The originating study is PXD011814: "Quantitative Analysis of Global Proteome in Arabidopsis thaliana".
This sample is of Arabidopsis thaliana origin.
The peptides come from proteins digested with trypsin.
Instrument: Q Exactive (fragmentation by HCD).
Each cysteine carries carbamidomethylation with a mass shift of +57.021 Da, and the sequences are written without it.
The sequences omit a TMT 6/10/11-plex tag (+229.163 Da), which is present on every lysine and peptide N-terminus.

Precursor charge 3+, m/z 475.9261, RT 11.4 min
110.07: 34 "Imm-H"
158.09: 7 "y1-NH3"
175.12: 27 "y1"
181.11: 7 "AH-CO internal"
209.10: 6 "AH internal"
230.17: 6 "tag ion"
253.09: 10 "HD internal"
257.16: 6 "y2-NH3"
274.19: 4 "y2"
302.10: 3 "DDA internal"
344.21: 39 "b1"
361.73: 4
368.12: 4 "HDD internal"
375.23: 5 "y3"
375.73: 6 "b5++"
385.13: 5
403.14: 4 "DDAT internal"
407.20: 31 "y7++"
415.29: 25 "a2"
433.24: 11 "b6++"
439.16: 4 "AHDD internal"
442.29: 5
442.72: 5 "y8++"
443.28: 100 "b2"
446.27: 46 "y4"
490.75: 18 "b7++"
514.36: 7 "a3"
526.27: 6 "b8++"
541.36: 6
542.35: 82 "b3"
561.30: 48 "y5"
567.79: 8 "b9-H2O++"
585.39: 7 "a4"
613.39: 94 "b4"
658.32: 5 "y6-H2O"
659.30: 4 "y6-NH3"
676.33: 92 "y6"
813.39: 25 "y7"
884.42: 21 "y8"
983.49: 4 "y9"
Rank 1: NVVAHDDATVR
Confidence: almost certain, 99%
Other contenders: none
Mods: only the fixed ones
Chemical formula: C57[13C]4H101N18[15N]O20
Monoisotopic mass: 1424.7575 Da
Error: -0.7 ppm
Share of listed intensity explained: 98%
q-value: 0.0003